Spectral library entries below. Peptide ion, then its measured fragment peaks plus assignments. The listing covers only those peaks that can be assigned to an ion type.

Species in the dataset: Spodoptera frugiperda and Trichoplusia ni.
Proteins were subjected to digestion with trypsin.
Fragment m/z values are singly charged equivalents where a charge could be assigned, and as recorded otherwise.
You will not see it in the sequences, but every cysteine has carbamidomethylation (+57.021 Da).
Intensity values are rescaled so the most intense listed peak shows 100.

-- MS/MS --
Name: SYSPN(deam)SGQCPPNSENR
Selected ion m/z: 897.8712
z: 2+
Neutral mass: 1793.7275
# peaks
136.076, 2.7 <Y immonium> / 157.097, 8.5 <internal SP-CO> / 167.082, 2.8 <internal SP-H2O> / 175.119, 8.2 <y1>
184.108, 2.6 <internal PN-CO> / 185.092, 9.7 <internal SP> / 212.103, 6.4 <internal PN> / 213.087, 5.4 <internal PN(deam)>
223.108, 25.9 <a2> / 251.103, 18.2 <b2> / 281.125, 2.9 <internal PNS-H2O> / 282.107, 3.4 <internal SPN(deam)-H2O>
289.162, 14.4 <y2> / 299.135, 5.4 <internal PNS> / 300.118, 10.0 <internal SPN(deam)> / 320.124, 2.7 <b3-H2O>
338.133, 7.7 <b3> / 387.148, 3.7 <internal SPN(deam)S> / 418.205, 3.4 <y3> / 485.201, 9.3 <internal PN(deam)SGQ>
505.237, 22.3 <y4> / 645.229, 7.3 <internal PN(deam)SGQC> / 716.333, 8.5 <y6> / 720.299, 2.9 <y13-H2O++>
796.358, 13.3 <y7-NH3> / 813.380, 100.0 <y7> / 956.393, 3.1 <y8-NH3> / 973.409, 34.6 <y8>
1084.444, 3.6 <y9-NH3> / 1101.470, 5.9 <y9> / 1141.466, 2.9 <y10-NH3> / 1158.489, 22.0 <y10>
1228.502, 2.8 <y11-NH3> / 1245.529, 7.9 <y11> / 1343.527, 3.2 <y12-NH3> / 1360.557, 15.0 <y12>
1440.582, 11.9 <y13-NH3> / 1457.606, 71.9 <y13> / 1544.638, 5.5 <y14>
Conf.: 90%